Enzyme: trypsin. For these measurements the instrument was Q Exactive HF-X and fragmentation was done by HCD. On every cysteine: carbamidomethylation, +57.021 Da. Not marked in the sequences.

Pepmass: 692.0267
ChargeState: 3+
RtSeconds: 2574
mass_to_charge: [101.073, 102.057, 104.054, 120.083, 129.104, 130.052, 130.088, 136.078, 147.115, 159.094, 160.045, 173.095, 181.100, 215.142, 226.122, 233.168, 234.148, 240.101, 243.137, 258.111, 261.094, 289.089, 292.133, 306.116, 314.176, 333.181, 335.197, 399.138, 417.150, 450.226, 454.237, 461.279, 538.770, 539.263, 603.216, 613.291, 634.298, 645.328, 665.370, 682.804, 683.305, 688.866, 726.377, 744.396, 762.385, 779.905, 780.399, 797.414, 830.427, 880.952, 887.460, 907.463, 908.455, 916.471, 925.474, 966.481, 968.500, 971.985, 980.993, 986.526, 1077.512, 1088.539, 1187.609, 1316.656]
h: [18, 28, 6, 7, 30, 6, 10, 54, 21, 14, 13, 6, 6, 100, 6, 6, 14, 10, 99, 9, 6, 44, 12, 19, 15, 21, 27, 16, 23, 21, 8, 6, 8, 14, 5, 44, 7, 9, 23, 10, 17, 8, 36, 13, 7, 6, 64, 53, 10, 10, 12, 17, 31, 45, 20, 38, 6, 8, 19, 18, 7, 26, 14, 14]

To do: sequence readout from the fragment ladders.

Precursor m/z 692.0267 at 3+ works out to 2073.058 Da neutral mass.

The y-ion series, read from the C-terminus, with a start of 19.018 (water plus a proton):
y1 147.115: +128.097 = K
y2 234.148: +87.033 = S
y3 335.197: +101.049 = T
y4 450.226: +115.029 = D
y5 613.291: +163.065 = Y
y6 726.377: +113.086 = L/I
y7 797.414: +71.037 = A
y8 925.474: +128.060 = Q
y9 1088.539: +163.065 = Y
y10 1187.609: +99.070 = V
y11 1316.656: +129.047 = E
Final y -> MH+: 757.41 = an unresolved gap

Here is the b series, read from the N-terminus and starting from a proton (1.007):
b2 243.137: +242.130 = a gap, perhaps E + L/I, or K + N
b3 314.176: +71.039 = A
b ion 887.460: +573.284 = an unresolved gap
b ion 986.526: +99.066 = V

Between the cleavages of b 314.176 and y 1316.656, by the precursor mass: 444.24 = an unresolved gap

These steps get as far as <gap 242.130>A<gap 444.24>EVYQALYDTSK, leaving the gaps open. L is written for L/I.

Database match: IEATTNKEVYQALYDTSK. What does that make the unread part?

IE weighs 242.127, for the gap of 242.130.
TTNK weighs 444.233, for the gap of 444.24.
Whole peptide: calculated 2073.027 Da, measured 2073.058.

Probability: 0.99
Ions assigned:
ion	m/z
Imm-Q	101.073
Imm-E	102.057
y1-H2O	129.104
y1-NH3	130.088
Imm-Y	136.078
y1	147.115
AT internal	173.095
a2	215.142
y2	234.148
b2	243.137
YQ internal	292.133
b3	314.176
y3	335.197
y4	450.226
y8-H2O^2	454.237
y5	613.291
y6	726.377
y13^2	779.905
y7	797.414
y14^2	830.427
y15^2	880.952
b8	887.460
y8-H2O	907.463
y8-NH3	908.455
y16^2	916.471
y8	925.474
y17-H2O^2	971.985
y17^2	980.993
b9	986.526
y9	1088.539
y10	1187.609
y11	1316.656